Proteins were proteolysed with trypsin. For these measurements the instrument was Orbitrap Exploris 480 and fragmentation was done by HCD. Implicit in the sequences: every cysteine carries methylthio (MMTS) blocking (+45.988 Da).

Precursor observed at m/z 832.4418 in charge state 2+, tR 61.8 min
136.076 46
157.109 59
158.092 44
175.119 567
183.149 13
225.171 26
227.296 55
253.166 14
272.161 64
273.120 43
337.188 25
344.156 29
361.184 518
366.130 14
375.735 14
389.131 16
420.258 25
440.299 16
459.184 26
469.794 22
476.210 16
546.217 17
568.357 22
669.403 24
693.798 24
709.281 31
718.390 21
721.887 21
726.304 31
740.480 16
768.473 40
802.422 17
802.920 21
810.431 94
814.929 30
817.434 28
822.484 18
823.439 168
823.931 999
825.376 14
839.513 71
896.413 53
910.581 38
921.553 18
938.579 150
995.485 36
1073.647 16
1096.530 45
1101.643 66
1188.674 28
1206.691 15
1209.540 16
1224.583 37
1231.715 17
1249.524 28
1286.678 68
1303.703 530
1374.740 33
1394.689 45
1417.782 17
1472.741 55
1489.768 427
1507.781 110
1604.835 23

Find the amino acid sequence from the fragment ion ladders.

The neutral mass is 1662.869 Da for the 2+ precursor at m/z 832.4418.

y ladder (C-terminus first), start = water + proton (19.018):
y1 175.119: +156.101 = R
y? 361.184: +186.065 = a gap consistent with W, or A + D, or E + G
y? 476.210: +115.026 = D
y? 726.304: +250.094 = a gap consistent with S + Y
y? 825.376: +99.072 = V
y? 896.413: +71.037 = A
y? 995.485: +99.072 = V
y? 1096.530: +101.045 = T
y? 1224.583: +128.053 = Q
y? 1394.689: +170.106 = a gap consistent with A + V, or G + L/I
y? 1507.781: +113.092 = L/I
Beyond the last y ion, up to the whole peptide (MH+): 156.10 = R

b ladder, read from the N-terminal end, beginning with a proton (1.007):
b? 440.299: +439.292 = a gap, left open
b? 568.357: +128.058 = Q
b? 669.403: +101.046 = T
b? 768.473: +99.070 = V
b? 839.513: +71.040 = A
b? 938.579: +99.066 = V
b? 1101.643: +163.064 = Y
b? 1188.674: +87.031 = S
b? 1303.703: +115.029 = D
b? 1374.740: +71.037 = A
b? 1489.768: +115.028 = D
From the end of the b ladder to the whole peptide (MH+, less water): 156.10 = R

Reading, N- to C-terminus: RL[170.106 Da]QTVAVYSDADR (unresolved stretches are given as masses). I and L are not distinguished.

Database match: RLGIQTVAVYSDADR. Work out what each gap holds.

- GI: calculated 170.106, observed 170.106
Calculated mass 1662.869 Da; observed 1662.869 Da.

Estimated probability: 0.99
Fragment annotation:
mz,ion
175.12,y(1)
361.18,y(3)
476.21,y(4)
726.30,y(6)
825.38,y(7)
896.41,y(8)
995.49,y(9)
1096.53,y(10)
1224.58,y(11)
1394.69,y(13)
1507.78,y(14)
440.30,b(4)
568.36,b(5)
669.40,b(6)
768.47,b(7)
839.51,b(8)
420.26,b(8)(2+)
938.58,b(9)
469.79,b(9)(2+)
1101.64,b(10)
1188.67,b(11)
1303.70,b(12)
1374.74,b(13)
1489.77,b(14)
157.11,y(1)-H2O
158.09,y(1)-NH3
273.12,y(2)-NH3
344.16,y(3)-NH3
459.18,y(4)-NH3
546.22,y(5)-NH3
709.28,y(6)-NH3
253.17,b(2)-NH3
375.74,b(7)-H2O(2+)
822.48,b(8)-NH3
921.55,b(9)-NH3
1286.68,b(12)-NH3
1472.74,b(14)-NH3
740.48,a(7)
910.58,a(9)
1073.65,a(10)
823.44,parent-H2O(2+)
823.93,parent-NH3(2+)
272.16,internal TVA
366.13,internal YSD
389.13,internal SDAD
136.08,imm. Y